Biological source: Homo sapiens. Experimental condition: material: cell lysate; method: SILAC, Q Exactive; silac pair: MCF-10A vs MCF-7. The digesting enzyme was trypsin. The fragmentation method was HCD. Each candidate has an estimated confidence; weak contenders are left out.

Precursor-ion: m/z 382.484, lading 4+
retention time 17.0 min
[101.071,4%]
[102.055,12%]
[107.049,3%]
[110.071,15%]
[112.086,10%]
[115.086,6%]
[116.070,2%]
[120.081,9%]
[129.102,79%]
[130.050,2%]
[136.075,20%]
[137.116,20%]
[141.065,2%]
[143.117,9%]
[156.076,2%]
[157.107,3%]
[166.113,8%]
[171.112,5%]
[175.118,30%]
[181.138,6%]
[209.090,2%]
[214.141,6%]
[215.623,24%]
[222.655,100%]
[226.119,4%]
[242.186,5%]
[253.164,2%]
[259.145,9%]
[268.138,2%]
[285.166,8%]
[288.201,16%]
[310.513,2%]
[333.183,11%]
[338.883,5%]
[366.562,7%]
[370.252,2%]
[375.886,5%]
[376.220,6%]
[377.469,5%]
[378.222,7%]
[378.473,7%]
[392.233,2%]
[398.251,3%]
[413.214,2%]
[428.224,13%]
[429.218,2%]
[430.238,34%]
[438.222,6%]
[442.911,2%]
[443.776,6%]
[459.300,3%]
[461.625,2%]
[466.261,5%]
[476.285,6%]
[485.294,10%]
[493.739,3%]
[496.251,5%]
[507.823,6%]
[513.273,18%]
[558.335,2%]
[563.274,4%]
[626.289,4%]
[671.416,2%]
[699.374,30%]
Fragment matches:
175.118: y1+
333.183: y3+
430.238: y4+
215.623: y4++
558.335: y5+
671.416: y6+
443.776: y8++
507.823: y9++
338.883: y9+++
285.166: b2+
398.251: b3+
513.273: b4+
485.294: b8++
366.562: b9+++
157.107: y1-H2O+
413.214: y4-NH3+
268.138: b2-NH3+
496.251: b4-NH3+
476.285: b8-H2O++
370.252: a3+
378.222: precursor-NH3++++
101.071: imm Q
112.086: imm R-NH3
378.473: precursor-NH3++++ isotope
Leading candidate: RQLDKSKLKPGTR (prob. 99%)
Modifications: none | Elemental formula: C65H119N23O19 | Cleavages seen: 9 of 12 | Protein: 26S proteasome regulatory subunit 10B (PSMC6, P62333) | Position in protein: 85-97 | Species: Homo sapiens | Precursor neutral mass: 1525.907 Da | Residues the ladder does not order: R1-Q2, S6-K7, G11-T12